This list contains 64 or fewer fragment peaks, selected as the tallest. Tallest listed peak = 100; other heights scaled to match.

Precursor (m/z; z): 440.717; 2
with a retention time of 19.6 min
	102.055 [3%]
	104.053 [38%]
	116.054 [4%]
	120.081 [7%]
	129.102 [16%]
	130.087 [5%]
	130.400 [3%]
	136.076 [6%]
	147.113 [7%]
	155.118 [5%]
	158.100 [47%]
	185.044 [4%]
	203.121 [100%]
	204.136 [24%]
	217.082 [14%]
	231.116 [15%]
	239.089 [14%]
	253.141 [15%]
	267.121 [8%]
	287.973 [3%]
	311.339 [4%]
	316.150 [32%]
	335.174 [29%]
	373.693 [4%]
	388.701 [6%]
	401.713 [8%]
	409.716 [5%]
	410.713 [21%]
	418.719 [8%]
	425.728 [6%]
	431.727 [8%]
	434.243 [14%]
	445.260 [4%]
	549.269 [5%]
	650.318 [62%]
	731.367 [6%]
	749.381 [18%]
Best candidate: MVTDVMGK, 99%
Formula: C36H65N9O12S2
Calculated mass: 879.4194 Da
Bonds covered: 7 of 7
Protein's organism: Clostridioides difficile
Order not shown by the fragments: none
Explained peaks: 147.113 -> y1, 204.136 -> y2, 335.174 -> y3, 434.243 -> y4, 549.269 -> y5, 650.318 -> y6, 749.381 -> y7, 231.116 -> b2, 129.102 -> y1-H2O, 130.087 -> y1-NH3, 731.367 -> y7-H2O, 203.121 -> a2, 217.082 -> int. TD, 316.150 -> int. VTD, 104.053 -> Imm-M

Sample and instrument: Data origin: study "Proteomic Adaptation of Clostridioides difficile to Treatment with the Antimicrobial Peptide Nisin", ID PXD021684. The biological material was derived from Clostridioides difficile 630. The study follows the proteome of Clostridioides difficile 630Δerm adapting to a sublethal dose of the antimicrobial peptide nisin. Cultures in three biological replicates were sampled before treatment and 90 and 180 min after nisin addition. Cytosolic and membrane-enriched fractions were analysed separately by gel-based LC-MS/MS. Recorded for this sample: strain: 630Δerm; genotype: wild type; material: cells; medium: brain heart infusion; treatment: none (control, before nisin); time: 0 min; extract: membrane fraction; method: Q Exactive, top10 DDA. Protein digestion was performed with trypsin. Fragment ions were generated by HCD.